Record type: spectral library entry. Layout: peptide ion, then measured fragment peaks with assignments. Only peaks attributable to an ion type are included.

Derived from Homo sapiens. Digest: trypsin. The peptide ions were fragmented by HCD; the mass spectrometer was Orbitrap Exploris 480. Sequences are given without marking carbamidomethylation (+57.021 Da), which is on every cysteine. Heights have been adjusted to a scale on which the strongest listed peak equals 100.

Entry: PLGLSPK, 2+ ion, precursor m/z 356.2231
129.102 17 y1-H2O
130.087 9 y1-NH3
143.118 4 internal LG-CO
147.113 18 y1
157.099 4 internal SP-CO
171.114 6 internal LG
183.150 88 a2
185.092 6 internal SP
211.144 16 b2
226.156 18 y2-H2O
244.167 100 y2
258.146 7 internal GLS
268.168 9 b3
313.189 4 y3-H2O
331.199 35 y3
381.251 4 b4
444.288 4 y4
450.275 5 b5-H2O
468.286 6 b5
483.293 4 y5-H2O
501.305 81 y5
596.380 7 y6-H2O
614.389 74 y6
Posterior probability: 99%